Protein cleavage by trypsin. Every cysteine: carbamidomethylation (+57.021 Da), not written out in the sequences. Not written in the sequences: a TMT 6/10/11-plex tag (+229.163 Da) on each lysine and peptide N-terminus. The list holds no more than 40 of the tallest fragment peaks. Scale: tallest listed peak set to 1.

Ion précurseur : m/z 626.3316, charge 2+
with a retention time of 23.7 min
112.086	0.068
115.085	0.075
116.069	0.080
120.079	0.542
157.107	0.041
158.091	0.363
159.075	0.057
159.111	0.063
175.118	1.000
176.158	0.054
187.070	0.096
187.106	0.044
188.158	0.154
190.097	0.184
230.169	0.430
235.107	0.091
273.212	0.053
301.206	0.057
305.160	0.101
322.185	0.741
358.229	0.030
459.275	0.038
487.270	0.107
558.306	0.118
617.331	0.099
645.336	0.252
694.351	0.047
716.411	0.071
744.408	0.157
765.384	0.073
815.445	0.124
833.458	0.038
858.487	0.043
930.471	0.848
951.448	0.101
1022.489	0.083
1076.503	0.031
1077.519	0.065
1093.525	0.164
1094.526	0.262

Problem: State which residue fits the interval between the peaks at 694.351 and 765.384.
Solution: Peak-to-peak difference 71.033; matches alanine (A), residue mass 71.037.

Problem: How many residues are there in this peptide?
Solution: It contains 10 residues.

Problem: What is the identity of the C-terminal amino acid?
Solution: Arginine [R].

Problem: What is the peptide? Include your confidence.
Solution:
1) AGEASVADFR, probability 0.99

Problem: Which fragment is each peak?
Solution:
| m/z | ion |
|---|---|
| 175.12 | y1 |
| 930.47 | b8 |
| 322.19 | y2 |
| 120.08 | immonium F |
| 230.17 | intact tag |
| 158.09 | y1-NH3 |
| 645.34 | b5 |
| 744.41 | b6 |
| 815.45 | b7 |
| 558.31 | b4 |
| 487.27 | b3 |
| 951.45 | y9 |
| 305.16 | y2-NH3 |
| 617.33 | p-H2O²⁺ |
| 187.07 | int(GE) |
| 765.38 | y7 |
| 716.41 | a6 |
| 112.09 | immonium R-NH3 |
| 159.11 | int(SV-CO) |
| 301.21 | b1 |
| 159.08 | int(AS) |
| 273.21 | a1 |
| 694.35 | y6 |
| 187.11 | int(SV) |
| 157.11 | y1-H2O |
| 459.28 | a3 |
| 358.23 | b2 |

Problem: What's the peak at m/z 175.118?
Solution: Ion: y1. m/z: 175.118. Corresponds to the last residue (R), charge 1+.

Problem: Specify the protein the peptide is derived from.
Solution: 60S ribosomal protein L13 (HaLaN_16038, A0A699Z908, Haematococcus lacustris), residues 35 to 44.

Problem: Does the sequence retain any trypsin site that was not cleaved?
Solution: No missed sites.

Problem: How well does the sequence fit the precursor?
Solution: The theoretical m/z is 626.3302, which gives an error of +2.3 ppm.